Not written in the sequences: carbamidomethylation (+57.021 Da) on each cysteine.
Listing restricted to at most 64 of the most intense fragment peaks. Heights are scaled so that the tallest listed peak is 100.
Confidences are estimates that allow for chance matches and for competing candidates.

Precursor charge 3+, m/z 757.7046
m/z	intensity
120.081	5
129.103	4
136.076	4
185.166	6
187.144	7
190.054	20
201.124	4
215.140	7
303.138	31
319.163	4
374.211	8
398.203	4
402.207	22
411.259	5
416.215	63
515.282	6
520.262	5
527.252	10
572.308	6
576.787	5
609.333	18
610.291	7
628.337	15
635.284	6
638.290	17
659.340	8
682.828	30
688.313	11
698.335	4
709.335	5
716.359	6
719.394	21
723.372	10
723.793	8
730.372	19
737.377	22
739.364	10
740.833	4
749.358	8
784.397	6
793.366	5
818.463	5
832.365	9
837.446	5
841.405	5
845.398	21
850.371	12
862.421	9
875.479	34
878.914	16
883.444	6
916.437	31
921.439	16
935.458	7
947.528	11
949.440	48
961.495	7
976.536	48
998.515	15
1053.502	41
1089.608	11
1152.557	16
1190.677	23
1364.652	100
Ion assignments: 319.16 is y3 | 416.22 is y4 | 730.37 is y8 | 845.40 is y9 | 916.44 is y10 | 1053.50 is y11 | 527.25 is y11++ | 1152.56 is y12 | 576.79 is y12++ | 1364.65 is y14 | 682.83 is y14++ | 935.46 is y19++ | 190.05 is b1 | 303.14 is b2 | 402.21 is b3 | 515.28 is b4 | 572.31 is b5 | 659.34 is b6 | 878.91 is b17++ | 129.10 is y1-H2O | 398.20 is y4-H2O | 841.41 is b16-H2O++ | 374.21 is a3 | 120.08 is imm. F
ID: (ac)-M(ox)LVLGSTFPDVHADASGVPGDK
P(correct): 99%
PTMs: acetylation on the N-terminus and oxidation on M1 | Formula: C99H155N25O34S | Bond coverage: 15 of 21 | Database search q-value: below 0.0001 | Neutral mass: 2270.092 Da | Residues the ladder does not order: T7-F8, P9-D10, A15-G17, G20-K22

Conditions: The study covers Homo sapiens and Toxoplasma gondii RH. Sample conditions: strain: RH AP2XII-1 mAID / AP2XI-2 mAID; material: infected human foreskin fibroblast cells; genotype: AP2XII-1 and AP2XI-2 conditional double knockdown (auxin-inducible degron); treatment: indole-3-acetic acid (AP2 depletion); time: 48 h; medium: DMEM with 10% fetal bovine serum. The sample was digested using trypsin. Analysis was carried out on Q Exactive HF.